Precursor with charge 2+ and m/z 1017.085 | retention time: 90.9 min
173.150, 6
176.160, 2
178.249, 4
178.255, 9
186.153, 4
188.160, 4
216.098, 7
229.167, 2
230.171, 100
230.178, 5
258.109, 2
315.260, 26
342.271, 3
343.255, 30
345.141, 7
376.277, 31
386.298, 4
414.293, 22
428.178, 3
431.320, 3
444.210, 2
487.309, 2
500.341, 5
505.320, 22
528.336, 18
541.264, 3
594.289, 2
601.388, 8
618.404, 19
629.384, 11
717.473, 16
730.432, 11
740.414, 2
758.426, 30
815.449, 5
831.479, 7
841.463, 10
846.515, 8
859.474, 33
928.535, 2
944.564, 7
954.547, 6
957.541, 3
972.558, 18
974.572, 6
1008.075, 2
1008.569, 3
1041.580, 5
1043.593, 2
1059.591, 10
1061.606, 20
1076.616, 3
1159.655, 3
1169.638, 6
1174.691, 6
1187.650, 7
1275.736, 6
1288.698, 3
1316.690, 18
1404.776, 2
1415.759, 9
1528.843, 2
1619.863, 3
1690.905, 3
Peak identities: tag ion 230.171, b6 859.474, y1 376.277, b1 343.255, b5 758.426, a1 315.260, b2 414.293, y2 505.320, y7 1061.606, y3 618.404, b7 972.558, b10 1316.690, b3 528.336, y4 717.473, a5 730.432, b4 629.384, b6-18 841.463, b8 1059.591, b11 1415.759, y5 846.515, a4 601.388, internal-NTE 345.141, internal-NT 216.098, a6 831.479, b9 1187.650, a7 944.564, y6 974.572, b7-18 954.547, y9 1275.736, b9-18 1169.638, y8 1174.691, a3 500.341, b8-18 1041.580, a2 386.298, prec-17^2 1008.569, a10 1288.698, y13 1690.905, a9 1159.655, y12 1619.863, y6-17 957.541, y2-18 487.309, internal-QE 258.109, y10 1404.776, y7-18 1043.593, b12 1528.843, b5-18 740.414, internal-SQEV 444.210, prec-18^2 1008.075
Call: (tmt)-IANTETISQEVIEK(tmt), 99%
Mods: a TMT 6/10/11-plex tag on the N-terminus and a TMT 6/10/11-plex tag on K14
Chemical formula: C83[13C]8H155N19[15N]2O30
Calculated monoisotopic mass: 2032.1458 Da
Source protein: Transcriptional regulator, LysR family (Dhaf_0263, B8G0R2)
Protein's organism: Desulfitobacterium hafniense
Precursor neutral mass: 2032.155 Da

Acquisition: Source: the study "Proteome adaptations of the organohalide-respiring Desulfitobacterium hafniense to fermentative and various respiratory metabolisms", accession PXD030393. The sample comes from Desulfitobacterium hafniense DCB-2. Enzyme: trypsin. Recorded with HCD fragmentation (instrument: Orbitrap Fusion Lumos).